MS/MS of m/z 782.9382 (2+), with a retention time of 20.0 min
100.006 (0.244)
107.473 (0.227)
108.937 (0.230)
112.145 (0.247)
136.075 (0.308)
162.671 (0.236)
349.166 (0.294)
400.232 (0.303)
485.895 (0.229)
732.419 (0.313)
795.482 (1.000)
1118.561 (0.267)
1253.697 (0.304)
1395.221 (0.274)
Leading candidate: TPIEDTLPGKLPQR
How sure: very likely, 90%
Also possible: none
Modifications: none
Share of listed intensity explained: 43%
Cleavages seen: 4 of 13
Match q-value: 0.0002
Peak assignments:
100.006 (0.244) = n/a
107.473 (0.227) = n/a
108.937 (0.230) = n/a
112.145 (0.247) = n/a
136.075 (0.308) = n/a
162.671 (0.236) = n/a
349.166 (0.294) = n/a
400.232 (0.303) = y3
485.895 (0.229) = n/a
732.419 (0.313) = y13(2+)
795.482 (1.000) = y7
1118.561 (0.267) = n/a
1253.697 (0.304) = y11
1395.221 (0.274) = n/a

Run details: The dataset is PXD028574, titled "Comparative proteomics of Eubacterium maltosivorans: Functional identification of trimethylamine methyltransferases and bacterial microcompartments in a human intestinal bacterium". The sample was prepared from Eubacterium maltosivorans. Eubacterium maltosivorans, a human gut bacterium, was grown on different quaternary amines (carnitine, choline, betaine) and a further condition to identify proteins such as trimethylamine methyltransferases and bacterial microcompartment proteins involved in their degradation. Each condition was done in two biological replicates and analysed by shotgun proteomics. Sample conditions: material: cells; medium: basal medium with 2.5 g/L peptone and 2.5 g/L yeast extract; time: late exponential phase. Peptides were produced with trypsin as the protease. The instrument in this experiment was Orbitrap Exploris 480; ions were fragmented by HCD.